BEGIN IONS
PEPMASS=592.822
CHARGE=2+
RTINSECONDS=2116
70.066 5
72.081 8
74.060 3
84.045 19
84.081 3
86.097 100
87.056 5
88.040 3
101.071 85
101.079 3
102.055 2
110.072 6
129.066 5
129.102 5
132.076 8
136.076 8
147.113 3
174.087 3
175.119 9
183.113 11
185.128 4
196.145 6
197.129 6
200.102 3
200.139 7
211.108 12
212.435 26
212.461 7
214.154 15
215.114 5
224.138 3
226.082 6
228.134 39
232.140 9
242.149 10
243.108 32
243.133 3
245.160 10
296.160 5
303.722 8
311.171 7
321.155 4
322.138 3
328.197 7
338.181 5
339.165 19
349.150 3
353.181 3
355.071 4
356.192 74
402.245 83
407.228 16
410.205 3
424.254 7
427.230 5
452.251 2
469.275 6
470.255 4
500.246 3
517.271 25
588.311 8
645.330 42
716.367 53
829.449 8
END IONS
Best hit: LNQIAGAN(deam)GIGR 99%
PTMs: deamidation on N8 | Theoretical neutral mass: 1183.6309 Da | Matched intensity: 77% | Backbone bonds with an ion: 9 of 11 | Taxon: Fructobacillus tropaeoli | Measured neutral mass: 1183.629 Da | Residues whose order the peaks leave open: L1-N2, G9-I10
Fragment matches: immonium L/I 86.097; immonium Q 101.071; y4+ 402.245; b3+ 356.192; y8+ 716.367; y7+ 645.330; b2+ 228.134; int. NQ 243.108; y5+ 517.271; b3-NH3+ 339.165; immonium Q-NH3 84.045; int. QI-CO 214.154; b2-NH3+ 211.108; int. QI 242.149; y1+ 175.119; y2+ 232.140; y6+ 588.311; y9+ 829.449; a2+ 200.139; a3+ 328.197; b4+ 469.275; immonium N 87.056; int. NQIA 427.230; b3-H2O+ 338.181; int. AG 129.066; y2-NH3+ 215.114; int. IA 185.128; int. AGA 200.102; y5-NH3+ 500.246; b4-NH3+ 452.251

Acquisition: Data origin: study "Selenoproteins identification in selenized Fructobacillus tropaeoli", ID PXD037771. The sample material stems from Fructobacillus tropaeoli. The sample: strain: CRL 2034; material: cell-free extract; medium: MRSf; time: 24 h growth; extract: size-exclusion chromatography selenium peak fraction, trypsin digest. Peptides were generated by digestion with trypsin. Mass spectrometer: Q Exactive HF. Fragmentation method: HCD.